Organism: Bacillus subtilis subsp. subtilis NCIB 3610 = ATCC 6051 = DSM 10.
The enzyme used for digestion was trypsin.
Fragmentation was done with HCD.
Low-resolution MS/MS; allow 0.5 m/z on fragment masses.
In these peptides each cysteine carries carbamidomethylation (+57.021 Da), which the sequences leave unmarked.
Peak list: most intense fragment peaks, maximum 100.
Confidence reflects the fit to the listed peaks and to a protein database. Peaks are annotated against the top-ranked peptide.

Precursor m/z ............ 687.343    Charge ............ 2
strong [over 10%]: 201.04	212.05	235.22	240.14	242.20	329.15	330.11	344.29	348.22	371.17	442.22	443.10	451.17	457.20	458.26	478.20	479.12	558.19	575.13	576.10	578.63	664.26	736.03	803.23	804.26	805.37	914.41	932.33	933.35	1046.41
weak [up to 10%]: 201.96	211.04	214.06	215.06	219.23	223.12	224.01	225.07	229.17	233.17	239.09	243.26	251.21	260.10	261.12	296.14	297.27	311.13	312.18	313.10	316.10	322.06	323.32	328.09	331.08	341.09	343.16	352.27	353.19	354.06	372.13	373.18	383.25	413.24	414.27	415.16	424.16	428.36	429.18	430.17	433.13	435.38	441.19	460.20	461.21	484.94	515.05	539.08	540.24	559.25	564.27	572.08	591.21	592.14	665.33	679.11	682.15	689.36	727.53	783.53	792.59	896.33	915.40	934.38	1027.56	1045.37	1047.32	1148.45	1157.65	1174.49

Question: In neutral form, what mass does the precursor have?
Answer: Subtract 1.00728 from the m/z and multiply the result by 2: 1372.671 Da.

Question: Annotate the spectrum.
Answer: 478.20: y4, 575.13: y5 +P, 803.23: y7 +PM, 932.33: y8 +E, 1045.37: y9 +L, 201.04: b2 +SI, 329.15: b3 +Q, 442.22: b4 +L, 896.33: b8, 373.18: y3-H2O, 460.20: y4-H2O, 558.19: y5-NH3, 914.41: y8-H2O, 311.13: b3-H2O, 312.18: b3-NH3, 424.16: b4-H2O, 576.10: y5 isotope, 915.40: y8-H2O isotope

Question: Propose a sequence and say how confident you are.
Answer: SIQLEPMPSSER - 99%

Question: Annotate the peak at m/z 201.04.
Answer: You are looking at b2 at m/z 201.04, which corresponds to the first 2 residues (SI), charge 1+.

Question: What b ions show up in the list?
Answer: b2, b3, b4 and b8.